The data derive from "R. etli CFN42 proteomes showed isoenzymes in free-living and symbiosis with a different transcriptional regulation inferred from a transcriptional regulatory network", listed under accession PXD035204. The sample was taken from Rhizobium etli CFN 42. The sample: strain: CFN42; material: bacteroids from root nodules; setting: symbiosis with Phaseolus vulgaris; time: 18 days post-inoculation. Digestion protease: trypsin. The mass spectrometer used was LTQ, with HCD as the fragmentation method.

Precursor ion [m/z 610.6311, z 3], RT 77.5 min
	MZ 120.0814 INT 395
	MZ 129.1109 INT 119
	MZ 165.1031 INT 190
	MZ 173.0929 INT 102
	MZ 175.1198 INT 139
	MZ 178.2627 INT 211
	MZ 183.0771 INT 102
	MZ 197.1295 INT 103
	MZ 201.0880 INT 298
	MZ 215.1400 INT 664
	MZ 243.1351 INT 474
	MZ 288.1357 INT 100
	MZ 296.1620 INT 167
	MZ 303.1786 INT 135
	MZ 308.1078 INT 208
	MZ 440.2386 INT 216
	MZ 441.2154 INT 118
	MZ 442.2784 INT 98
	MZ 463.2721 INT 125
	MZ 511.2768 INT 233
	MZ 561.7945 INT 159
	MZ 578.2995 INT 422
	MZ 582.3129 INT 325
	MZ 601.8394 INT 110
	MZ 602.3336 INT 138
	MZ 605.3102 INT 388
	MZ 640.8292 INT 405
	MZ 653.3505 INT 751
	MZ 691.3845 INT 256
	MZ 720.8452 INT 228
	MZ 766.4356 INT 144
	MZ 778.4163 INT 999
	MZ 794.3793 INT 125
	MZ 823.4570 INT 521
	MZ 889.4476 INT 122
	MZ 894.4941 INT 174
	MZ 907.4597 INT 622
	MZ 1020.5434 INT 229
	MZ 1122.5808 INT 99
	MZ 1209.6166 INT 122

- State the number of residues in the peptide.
  It has 19 residues.

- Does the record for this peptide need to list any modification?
  Yes. To be listed: carbamidomethylation on C4.

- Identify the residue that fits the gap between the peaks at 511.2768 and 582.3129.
  Between the peaks lies a gap of 71.0361, matching alanine (A), for which the residue mass is 71.0371.

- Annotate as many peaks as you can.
  175.1198 y1 +R
303.1786 y3 +AG
440.2386 y4 +H
511.2768 y5 +A
582.3129 y6 +A
653.3505 y7 +A
766.4356 y8 +I
823.4570 y9 +G
894.4941 y10 +A
1122.5808 y13 +GGN
561.7945 y13++
1209.6166 y14 +S
605.3102 y14++
640.8292 y15++ +A
720.8452 y16++ +C[Carbamidomethyl]
794.3793 y17++ +F
243.1351 b2 +EI
215.1400 a2
308.1078 int. FC[Carbamidomethyl]
120.0814 imm F

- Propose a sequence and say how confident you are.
  * EIFC[Carbamidomethyl]ASGGNAGIAAAHAGR	0.99